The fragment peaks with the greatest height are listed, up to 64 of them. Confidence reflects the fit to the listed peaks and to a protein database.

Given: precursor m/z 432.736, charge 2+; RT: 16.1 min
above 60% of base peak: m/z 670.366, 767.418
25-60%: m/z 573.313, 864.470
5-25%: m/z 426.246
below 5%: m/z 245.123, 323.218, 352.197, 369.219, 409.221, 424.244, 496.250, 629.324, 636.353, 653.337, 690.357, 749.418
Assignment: PPPFGPPR
ID confidence: 0.99
Modifications: none; Formula: C42H61N11O9; Bonds covered: 6 of 7; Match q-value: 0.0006; Observed mass: 863.457 Da
Labelled peaks:
y3-NH3: 352.197
y3: 369.219
y4-NH3: 409.221
y4: 426.246
b5: 496.250
y5: 573.313
y6-NH3: 653.337
y6: 670.366
b7: 690.357
y7: 767.418
precursor: 864.470

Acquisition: Species sampled: Sus scrofa domesticus. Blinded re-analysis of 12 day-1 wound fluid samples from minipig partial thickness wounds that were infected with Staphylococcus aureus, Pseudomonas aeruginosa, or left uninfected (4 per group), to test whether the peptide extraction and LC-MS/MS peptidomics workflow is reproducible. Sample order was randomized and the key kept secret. Protease: trypsin. The instrument used was timsTOF HT.